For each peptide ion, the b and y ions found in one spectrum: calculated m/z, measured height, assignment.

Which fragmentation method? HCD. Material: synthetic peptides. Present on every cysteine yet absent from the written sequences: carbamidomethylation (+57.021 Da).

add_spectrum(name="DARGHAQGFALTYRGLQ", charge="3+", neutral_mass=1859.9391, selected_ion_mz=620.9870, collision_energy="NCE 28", peakList=[
    (1253.6637,19,"y11"),
    (1125.6051,207,"y10"),
    (1124.5596,12,"b11"),
    (1068.5836,85,"y9"),
    (1011.4755,50,"b10"),
    (940.4384,40,"b9"),
    (921.5153,397,"y8"),
    (857.9423,109,"b16^2"),
    (850.4781,486,"y7"),
    (801.4002,38,"b15^2"),
    (793.3700,100,"b8"),
    (772.8895,23,"b14^2"),
    (737.3940,612,"y6"),
    (736.3485,59,"b7"),
    (636.3464,223,"y5"),
    (627.3355,22,"y11^2"),
    (613.3073,64,"b12^2"),
    (608.2899,223,"b6"),
    (562.7834,200,"b11^2"),
    (537.2528,207,"b5"),
    (534.7955,10,"y9^2"),
    (506.2414,999,"b10^2"),
    (473.2831,34,"y4"),
    (470.7228,676,"b9^2"),
    (425.7427,34,"y7^2"),
    (400.1939,12,"b4"),
    (397.1886,784,"b8^2"),
    (368.6779,604,"b7^2"),
    (343.1725,13,"b3"),
    (304.6486,107,"b6^2"),
    (269.1300,107,"b5^2"),
    (260.1605,14,"y2"),
    (187.0713,13,"b2"),
    (147.0764,144,"y1")
])

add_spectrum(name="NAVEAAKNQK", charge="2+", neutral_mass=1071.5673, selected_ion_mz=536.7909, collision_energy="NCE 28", peakList=[
    (887.4945,491,"y8"),
    (788.4261,999,"y7"),
    (659.3835,373,"y6"),
    (588.3464,148,"y5"),
    (556.2725,55,"b6"),
    (517.3093,126,"y4"),
    (479.7694,180,"y9^2"),
    (444.2509,569,"y8^2"),
    (414.1983,86,"b4"),
    (394.7167,99,"y7^2"),
    (389.2143,84,"y3"),
    (285.1557,524,"b3"),
    (186.0873,408,"b2"),
    (147.1128,388,"y1")
])

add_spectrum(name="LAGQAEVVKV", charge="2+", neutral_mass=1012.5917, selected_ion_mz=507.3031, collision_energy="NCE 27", peakList=[
    (900.5149,430,"y9"),
    (896.5200,10,"b9"),
    (829.4778,999,"y8"),
    (772.4564,59,"y7"),
    (768.4250,111,"b8"),
    (669.3566,76,"b7"),
    (644.3978,281,"y6"),
    (573.3607,103,"y5"),
    (570.2882,24,"b6"),
    (450.7611,36,"y9^2"),
    (448.7636,17,"b9^2"),
    (444.3181,69,"y4"),
    (441.2456,25,"b5"),
    (415.2425,29,"y8^2"),
    (386.7318,12,"y7^2"),
    (370.2085,65,"b4"),
    (345.2496,86,"y3"),
    (246.1812,285,"y2"),
    (242.1499,57,"b3"),
    (185.1284,481,"b2"),
    (118.0863,20,"y1")
])

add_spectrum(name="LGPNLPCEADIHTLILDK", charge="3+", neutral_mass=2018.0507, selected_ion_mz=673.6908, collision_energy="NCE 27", peakList=[
    (1524.7727,17,"y13"),
    (1427.7198,8,"y12"),
    (1267.6892,24,"y11"),
    (1138.6466,17,"y10"),
    (1067.4827,14,"b10"),
    (953.4906,57,"y17^2"),
    (952.5826,18,"y8"),
    (936.9799,13,"b17^2"),
    (924.9799,53,"y16^2"),
    (881.4186,8,"b8"),
    (876.4535,42,"y15^2"),
    (839.4985,46,"y7"),
    (822.9243,6,"b15^2"),
    (819.4320,123,"y14^2"),
    (766.3823,10,"b14^2"),
    (762.8900,999,"y13^2"),
    (714.3636,51,"y12^2"),
    (702.4396,52,"y6"),
    (634.3483,11,"y11^2"),
    (601.3920,13,"y5"),
    (569.8270,20,"y10^2"),
    (534.3084,7,"y9^2"),
    (495.2926,111,"b5"),
    (488.3079,27,"y4"),
    (476.7949,87,"y8^2"),
    (420.2529,38,"y7^2"),
    (382.2085,80,"b4"),
    (375.2238,43,"y3"),
    (268.1656,9,"b3"),
    (262.1397,34,"y2"),
    (171.1128,30,"b2"),
    (147.1128,46,"y1")
])

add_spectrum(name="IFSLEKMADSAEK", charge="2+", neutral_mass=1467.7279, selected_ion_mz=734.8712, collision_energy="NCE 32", peakList=[
    (1355.6511,81,"y12"),
    (1208.5828,999,"y11"),
    (1122.5499,72,"b10"),
    (1121.5507,230,"y10"),
    (1035.5179,166,"b9"),
    (1008.4666,634,"y9"),
    (920.4910,60,"b8"),
    (879.4241,719,"y8"),
    (849.4539,70,"b7"),
    (751.3291,785,"y7"),
    (678.3292,709,"y12^2"),
    (620.2886,300,"y6"),
    (604.7950,949,"y11^2"),
    (561.7786,82,"b10^2"),
    (561.2790,88,"y10^2"),
    (549.2515,171,"y5"),
    (434.2245,483,"y4"),
    (348.1918,433,"b3"),
    (347.1925,152,"y3"),
    (276.1554,214,"y2"),
    (261.1598,567,"b2"),
    (147.1128,346,"y1")
])

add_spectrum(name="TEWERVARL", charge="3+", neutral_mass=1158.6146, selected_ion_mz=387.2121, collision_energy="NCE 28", peakList=[
    (529.7907,489,"y8^2"),
    (465.2694,999,"y7^2"),
    (458.3085,47,"y4"),
    (372.2298,101,"y6^2"),
    (359.2401,23,"y3"),
    (307.7085,71,"y5^2"),
    (288.2030,16,"y2"),
    (231.0975,65,"b2"),
    (132.1019,15,"y1")
])

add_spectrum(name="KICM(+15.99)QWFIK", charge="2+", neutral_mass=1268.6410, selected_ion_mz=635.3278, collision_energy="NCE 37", peakList=[
    (1141.5533,74,"y8"),
    (1123.5427,24,"b8"),
    (1028.4692,176,"y7"),
    (1010.4587,169,"b7"),
    (868.4386,58,"y6"),
    (863.3903,289,"b6"),
    (721.4032,91,"y5"),
    (677.3109,404,"b5"),
    (593.3446,245,"y4"),
    (562.2750,10,"b8^2"),
    (514.7382,21,"y7^2"),
    (505.7330,18,"b7^2"),
    (432.1988,101,"b6^2"),
    (407.2653,315,"y3"),
    (402.2169,96,"b3"),
    (339.1591,28,"b5^2"),
    (275.1298,24,"b4^2"),
    (260.1969,570,"y2"),
    (242.1863,222,"b2"),
    (147.1128,999,"y1")
])

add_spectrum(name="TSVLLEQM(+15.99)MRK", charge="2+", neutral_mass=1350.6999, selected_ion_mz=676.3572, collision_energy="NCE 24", peakList=[
    (1064.5591,495,"y8"),
    (951.4750,999,"y7"),
    (838.3910,939,"y6"),
    (709.3484,639,"y5"),
    (643.3661,140,"b6"),
    (625.8334,110,"y10^2"),
    (582.3174,623,"y9^2"),
    (532.7832,580,"y8^2"),
    (476.2411,139,"y7^2"),
    (401.2395,500,"b4"),
    (303.2139,179,"y2"),
    (288.1554,569,"b3"),
    (147.1128,155,"y1")
])

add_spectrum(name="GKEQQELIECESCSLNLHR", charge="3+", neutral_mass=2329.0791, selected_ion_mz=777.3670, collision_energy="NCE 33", peakList=[
    (1630.7676,49,"y13"),
    (1517.6835,98,"y12"),
    (1404.5995,413,"y11"),
    (1344.6100,52,"b11"),
    (1275.5569,507,"y10"),
    (1215.5674,56,"b10"),
    (1115.5262,450,"y9"),
    (1072.9886,48,"y17^2"),
    (1055.5367,223,"b9"),
    (986.4836,999,"y8"),
    (926.4942,390,"b8"),
    (899.4516,676,"y7"),
    (815.8875,72,"y13^2"),
    (813.4101,534,"b7"),
    (759.3454,78,"y12^2"),
    (739.4210,808,"y6"),
    (702.8033,102,"y11^2"),
    (700.3260,239,"b6"),
    (652.3889,367,"y5"),
    (638.2820,142,"y10^2"),
    (571.2834,113,"b5"),
    (539.3049,489,"y4"),
    (528.2720,41,"b9^2"),
    (493.7455,128,"y8^2"),
    (450.2294,71,"y7^2"),
    (443.2249,80,"b4"),
    (425.2619,271,"y3"),
    (407.2087,66,"b7^2"),
    (370.2141,45,"y6^2"),
    (350.6667,33,"b6^2"),
    (315.1663,174,"b3"),
    (312.1779,450,"y2"),
    (270.1561,47,"y4^2"),
    (186.1237,318,"b2"),
    (175.1190,528,"y1")
])

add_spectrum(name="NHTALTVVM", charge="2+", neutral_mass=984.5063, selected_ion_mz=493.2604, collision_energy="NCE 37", peakList=[
    (737.3940,150,"b7"),
    (638.3256,347,"b6"),
    (537.2780,307,"b5"),
    (424.1939,369,"b4"),
    (353.1568,288,"b3"),
    (319.6665,36,"b6^2"),
    (252.1091,537,"b2"),
    (249.1267,383,"y2"),
    (150.0583,999,"y1")
])

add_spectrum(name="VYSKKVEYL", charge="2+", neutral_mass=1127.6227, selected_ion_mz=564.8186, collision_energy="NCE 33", peakList=[
    (1029.5615,272,"y8"),
    (997.5353,84,"b8"),
    (866.4982,999,"y7"),
    (834.4720,284,"b7"),
    (779.4662,172,"y6"),
    (705.4294,76,"b6"),
    (651.3712,248,"y5"),
    (606.3610,182,"b5"),
    (515.2844,679,"y8^2"),
    (433.7527,151,"y7^2"),
    (350.1711,42,"b3"),
    (295.1652,440,"y2"),
    (263.1390,327,"b2"),
    (132.1019,256,"y1")
])

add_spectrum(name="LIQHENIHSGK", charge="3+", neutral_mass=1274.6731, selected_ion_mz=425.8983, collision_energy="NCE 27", peakList=[
    (921.4537,170,"y8"),
    (848.4625,69,"b7"),
    (784.3948,276,"y7"),
    (735.3784,162,"b6"),
    (655.3522,148,"y6"),
    (621.3355,35,"b5"),
    (581.8018,960,"y10^2"),
    (565.2911,55,"b10^2"),
    (541.3093,77,"y5"),
    (536.7803,18,"b9^2"),
    (525.2598,751,"y9^2"),
    (493.2643,47,"b8^2"),
    (492.2929,23,"b4"),
    (461.2305,999,"y8^2"),
    (428.2252,358,"y4"),
    (392.7010,65,"y7^2"),
    (368.1928,21,"b6^2"),
    (355.2340,65,"b3"),
    (328.1797,36,"y6^2"),
    (291.1663,440,"y3"),
    (271.1583,31,"y5^2"),
    (227.1754,308,"b2"),
    (214.6162,90,"y4^2"),
    (204.1343,108,"y2"),
    (147.1128,63,"y1")
])